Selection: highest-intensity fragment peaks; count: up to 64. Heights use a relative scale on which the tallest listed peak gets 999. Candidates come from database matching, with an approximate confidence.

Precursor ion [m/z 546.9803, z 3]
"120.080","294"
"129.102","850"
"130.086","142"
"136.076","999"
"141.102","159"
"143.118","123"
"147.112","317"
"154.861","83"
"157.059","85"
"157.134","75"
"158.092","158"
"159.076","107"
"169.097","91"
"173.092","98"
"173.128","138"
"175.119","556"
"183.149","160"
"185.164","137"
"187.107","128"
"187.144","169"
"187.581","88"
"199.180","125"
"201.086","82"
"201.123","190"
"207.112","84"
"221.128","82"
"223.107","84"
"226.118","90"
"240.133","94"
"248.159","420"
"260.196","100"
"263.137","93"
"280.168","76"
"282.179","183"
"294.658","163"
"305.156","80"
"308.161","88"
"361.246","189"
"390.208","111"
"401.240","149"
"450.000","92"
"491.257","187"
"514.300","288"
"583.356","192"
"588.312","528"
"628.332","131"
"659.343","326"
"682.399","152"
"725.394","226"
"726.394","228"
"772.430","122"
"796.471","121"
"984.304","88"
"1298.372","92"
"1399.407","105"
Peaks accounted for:
y1-17	158.09
y1	175.12
b2-17	226.12
int(IAP)	282.18
y6(2+)	294.66
y4	390.21
y5	491.26
b5	583.36
y6	588.31
y7	659.34
b14(2+)	682.40
y8	772.43
b7	796.47
Putative peptide: KNNILVNAIAPTGGTR
Reliability: 0.99
Modified residues: none
Monoisotopic mass: 1637.9213 Da
Mass error: -1.4 ppm
Share of listed intensity explained: 28%
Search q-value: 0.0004
Precursor neutral mass: 1637.919 Da

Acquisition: Proteins were subjected to digestion with trypsin. Note that the data were acquired on Q Exactive with HCD fragmentation.